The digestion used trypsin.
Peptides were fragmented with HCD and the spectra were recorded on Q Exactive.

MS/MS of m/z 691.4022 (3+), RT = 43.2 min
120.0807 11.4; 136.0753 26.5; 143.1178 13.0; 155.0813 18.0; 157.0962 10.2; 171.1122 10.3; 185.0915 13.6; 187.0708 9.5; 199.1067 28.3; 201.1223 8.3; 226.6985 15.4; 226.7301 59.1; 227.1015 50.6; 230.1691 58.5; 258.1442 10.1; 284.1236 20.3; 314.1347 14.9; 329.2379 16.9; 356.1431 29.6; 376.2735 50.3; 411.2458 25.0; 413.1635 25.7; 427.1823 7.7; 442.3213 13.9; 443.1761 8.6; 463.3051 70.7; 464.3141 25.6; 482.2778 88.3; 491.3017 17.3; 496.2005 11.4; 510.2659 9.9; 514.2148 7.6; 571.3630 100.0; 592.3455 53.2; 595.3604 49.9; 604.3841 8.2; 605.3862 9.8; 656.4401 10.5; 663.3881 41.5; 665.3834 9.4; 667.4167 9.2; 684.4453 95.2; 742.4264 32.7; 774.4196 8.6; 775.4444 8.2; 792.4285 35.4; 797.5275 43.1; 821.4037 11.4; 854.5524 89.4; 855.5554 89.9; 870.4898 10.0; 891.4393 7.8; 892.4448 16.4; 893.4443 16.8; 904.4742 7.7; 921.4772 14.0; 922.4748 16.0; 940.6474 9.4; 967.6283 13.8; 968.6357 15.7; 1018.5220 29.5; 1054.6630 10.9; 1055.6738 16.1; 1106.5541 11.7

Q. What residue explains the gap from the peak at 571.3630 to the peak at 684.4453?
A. The spacing of 113.0823 matches leucine or isoleucine (L/I), whose residue mass is 113.0841.

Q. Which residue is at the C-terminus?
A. That is lysine (K).

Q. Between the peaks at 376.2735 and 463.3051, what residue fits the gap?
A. The spacing of 87.0316 matches serine (S), whose residue mass is 87.0320.

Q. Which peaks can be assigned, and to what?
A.
m/z 376.2735: y(1)
m/z 463.3051: y(2)
m/z 592.3455: y(3)
m/z 663.3881: y(4)
m/z 792.4285: y(5)
m/z 921.4772: y(6)
m/z 1018.5220: y(7)
m/z 329.2379: b(1)
m/z 442.3213: b(2)
m/z 571.3630: b(3)
m/z 684.4453: b(4)
m/z 797.5275: b(5)
m/z 854.5524: b(6)
m/z 967.6283: b(7)
m/z 1054.6630: b(8)
m/z 774.4196: y(5)-H2O
m/z 143.1178: int. IG-CO
m/z 157.0962: int. SP-CO
m/z 171.1122: int. IG
m/z 185.0915: int. SP
m/z 199.1067: int. PE-CO
m/z 201.1223: int. IS
m/z 227.1015: int. PE
m/z 258.1442: int. GIS
m/z 314.1347: int. SPE
m/z 356.1431: int. PEE
m/z 427.1823: int. PEEA
m/z 443.1761: int. SPEE
m/z 230.1691: cleaved tag
m/z 464.3141: y(2) M+1
m/z 855.5554: b(6) M+1
m/z 922.4748: y(6) M+1
m/z 968.6357: b(7) M+1

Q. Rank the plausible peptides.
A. (tmt)-VLEIIGISPEEAESK(tmt)
ID confidence: 0.90

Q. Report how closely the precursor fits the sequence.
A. From the calculated m/z, 691.4012, an error of +1.4 ppm follows.

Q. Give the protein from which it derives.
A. Aspartate--tRNA ligase, chloroplastic/mitochondrial (At4g33760, F4JJT9), residues 579 to 593; it is shared, with other genes numbering 3.

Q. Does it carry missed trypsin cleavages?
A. No site was missed.